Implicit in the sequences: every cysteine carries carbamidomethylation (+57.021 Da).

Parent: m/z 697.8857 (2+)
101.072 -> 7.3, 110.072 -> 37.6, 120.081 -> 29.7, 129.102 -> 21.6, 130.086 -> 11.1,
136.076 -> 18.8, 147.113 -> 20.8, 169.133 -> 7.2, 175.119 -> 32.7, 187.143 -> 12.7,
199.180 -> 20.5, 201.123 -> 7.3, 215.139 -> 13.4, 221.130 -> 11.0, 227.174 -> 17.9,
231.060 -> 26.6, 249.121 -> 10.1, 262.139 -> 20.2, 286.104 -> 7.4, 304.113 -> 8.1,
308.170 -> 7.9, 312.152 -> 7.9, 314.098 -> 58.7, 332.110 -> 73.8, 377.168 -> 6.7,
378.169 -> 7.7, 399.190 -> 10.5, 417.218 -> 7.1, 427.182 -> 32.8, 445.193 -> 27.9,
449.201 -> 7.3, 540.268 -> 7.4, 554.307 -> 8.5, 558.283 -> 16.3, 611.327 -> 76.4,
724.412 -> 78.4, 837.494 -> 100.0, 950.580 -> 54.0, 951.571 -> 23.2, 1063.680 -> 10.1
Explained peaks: 837.49: y7+; 724.41: y6+; 611.33: y5+; 332.11: b3+; 314.10: b3-H2O+; 950.58: y8+; 110.07: H immonium; 427.18: b4-H2O+; 175.12: y1+; 445.19: b4+; 231.06: b2+; 199.18: internal LL-CO; 227.17: internal LL; 558.28: b5+; 215.14: internal TL; 187.14: internal TL-CO; 554.31: y4+; 304.11: a3+; 308.17: internal IGH; 540.27: b5-H2O+
Possible sequences: {"DDTLLLIGHLER": "confident"}
Modified residues: none
Formula: C61H103N17O20
Explained intensity: 74%
Bond coverage: 8 of 11
Source protein: Nucleoporin 205 (Nup205, A0A8I5ZJ67)
Protein positions: 285-296

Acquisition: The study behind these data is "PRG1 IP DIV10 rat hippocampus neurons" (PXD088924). The origin of the sample is Rattus norvegicus. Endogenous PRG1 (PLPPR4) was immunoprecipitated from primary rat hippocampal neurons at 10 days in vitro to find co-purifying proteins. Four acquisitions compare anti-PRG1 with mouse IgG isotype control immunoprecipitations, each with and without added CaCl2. The sample: material: primary hippocampal neurons, immunoprecipitate; time: 10 days in vitro. Enzyme: trypsin. Recorded on Q Exactive HF-X. Where isotope peaks gave a fragment's charge, it was converted to its singly charged m/z.